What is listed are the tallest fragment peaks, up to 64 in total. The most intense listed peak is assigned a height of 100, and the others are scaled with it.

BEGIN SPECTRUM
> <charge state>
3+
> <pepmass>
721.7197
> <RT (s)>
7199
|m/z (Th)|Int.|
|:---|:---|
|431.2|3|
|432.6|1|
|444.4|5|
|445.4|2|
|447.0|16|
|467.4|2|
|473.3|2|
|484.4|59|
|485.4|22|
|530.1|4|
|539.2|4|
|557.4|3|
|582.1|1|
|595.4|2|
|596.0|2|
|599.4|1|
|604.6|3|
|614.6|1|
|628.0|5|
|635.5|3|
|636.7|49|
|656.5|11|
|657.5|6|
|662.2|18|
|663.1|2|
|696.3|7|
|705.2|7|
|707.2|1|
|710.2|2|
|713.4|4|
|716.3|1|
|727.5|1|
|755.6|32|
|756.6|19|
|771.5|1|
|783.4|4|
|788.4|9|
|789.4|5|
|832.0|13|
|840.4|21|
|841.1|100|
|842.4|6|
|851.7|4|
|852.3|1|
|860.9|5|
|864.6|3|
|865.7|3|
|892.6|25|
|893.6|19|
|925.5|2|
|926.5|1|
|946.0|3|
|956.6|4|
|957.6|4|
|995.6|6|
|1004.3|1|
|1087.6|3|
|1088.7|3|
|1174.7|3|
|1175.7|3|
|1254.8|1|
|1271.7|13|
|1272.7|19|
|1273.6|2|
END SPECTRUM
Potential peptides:
1) [TMT6plex]-VDLVVHPSMDQNDPLVR (very strong, 99%)
Elemental formula: C91[13C]4H156N25[15N]O29S
Backbone bonds with an ion: 11 of 16
From protein: General transcription factor 3C polypeptide 1 (GTF3C1, Q12789)
Taxon: Homo sapiens
Observed mass: 2162.137 Da
Order not fixed by the main ion series: V1-D2, N12-D13, P14-R17
Fragment annotation: 444.4 b2 | 445.4 b2 isotope | 447.0 b6++ | 484.4 y4 | 485.4 y4 isotope | 557.4 b3 | 604.6 b9++ | 636.7 y11++ | 656.5 b4 | 657.5 b4 isotope | 662.2 b10++ | 713.4 y6 | 755.6 b5 | 756.6 b5 isotope | 840.4 b13++ | 851.7 y15-H2O++ | 864.6 a6 | 892.6 b6 | 956.6 y8 | 1087.6 y9 | 1174.7 y10 | 1175.7 y10 isotope | 1271.7 y11

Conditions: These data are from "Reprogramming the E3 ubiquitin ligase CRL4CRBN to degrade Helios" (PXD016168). The sample originates from Homo sapiens. Digestion enzyme: trypsin. Run on Orbitrap Fusion Lumos, fragmented with CID. Fragment masses are of low resolution, good to about 0.5 m/z.